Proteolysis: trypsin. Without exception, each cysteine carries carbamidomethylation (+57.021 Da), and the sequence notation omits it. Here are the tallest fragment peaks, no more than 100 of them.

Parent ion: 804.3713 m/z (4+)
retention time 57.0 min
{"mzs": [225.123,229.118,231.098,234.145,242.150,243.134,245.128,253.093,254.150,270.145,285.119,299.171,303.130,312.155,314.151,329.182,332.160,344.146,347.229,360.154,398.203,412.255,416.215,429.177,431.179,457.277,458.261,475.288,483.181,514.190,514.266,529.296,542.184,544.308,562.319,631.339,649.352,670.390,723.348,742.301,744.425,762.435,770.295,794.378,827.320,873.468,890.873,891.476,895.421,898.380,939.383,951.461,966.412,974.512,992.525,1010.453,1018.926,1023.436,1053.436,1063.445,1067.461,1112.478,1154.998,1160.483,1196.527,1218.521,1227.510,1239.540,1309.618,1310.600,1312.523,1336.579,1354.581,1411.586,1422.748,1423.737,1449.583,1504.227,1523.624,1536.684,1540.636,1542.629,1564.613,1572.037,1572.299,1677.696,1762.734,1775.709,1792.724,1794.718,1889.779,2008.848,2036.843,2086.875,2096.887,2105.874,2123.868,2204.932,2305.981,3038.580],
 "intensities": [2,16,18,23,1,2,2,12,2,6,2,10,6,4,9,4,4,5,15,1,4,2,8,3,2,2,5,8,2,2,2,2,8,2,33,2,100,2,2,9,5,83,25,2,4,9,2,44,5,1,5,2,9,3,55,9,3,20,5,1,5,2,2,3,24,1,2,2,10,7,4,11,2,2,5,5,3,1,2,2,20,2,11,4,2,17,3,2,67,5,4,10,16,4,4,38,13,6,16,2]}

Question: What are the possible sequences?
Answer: DLDSSDHPVTENTEHDPFSVTELSSQLSK (0.99)

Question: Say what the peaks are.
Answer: EL-H2O internal (225.123); b2 (229.118); TE internal (231.098); y2 (234.145); QL internal (242.150); EL internal (243.134); PF internal (245.128); DH internal (253.093); SSQ-H2O internal (285.119); SSQ internal (303.130); PFS-H2O internal (314.151); SQL internal (329.182); PFS internal (332.160); b3 (344.146); y3 (347.229); DPF internal (360.154); LSSQ internal (416.215); b4 (431.179); y4-H2O (457.277); y4-NH3 (458.261); y4 (475.288); TEHD internal (483.181); y5-H2O (544.308); y5 (562.319); y6-H2O (631.339); y6 (649.352); a7 (742.301); y7-H2O (744.425); y7 (762.435); b7 (770.295); y8-H2O (873.468); y8 (891.476); b9 (966.412); y9-H2O (974.512); y9 (992.525); b18²⁺ (1018.926); b19-H2O²⁺ (1053.436); b10 (1067.461); b13 (1411.586); y13 (1422.748); b14-NH3 (1523.624); b14 (1540.636); b15 (1677.696); b16-NH3 (1775.709); b16 (1792.724); b17 (1889.779); a18 (2008.848); b18 (2036.843); b19-H2O (2105.874); b19 (2123.868); b20-H2O (2204.932); b21-H2O (2305.981)

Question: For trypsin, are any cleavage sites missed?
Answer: The peptide contains none.

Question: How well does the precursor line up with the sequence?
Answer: Expected m/z 804.3719; deviation -0.8 ppm.

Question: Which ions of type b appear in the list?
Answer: b2, b3, b4, b7, b9, b10, b13, b14, b15, b16, b17, b18 and b19.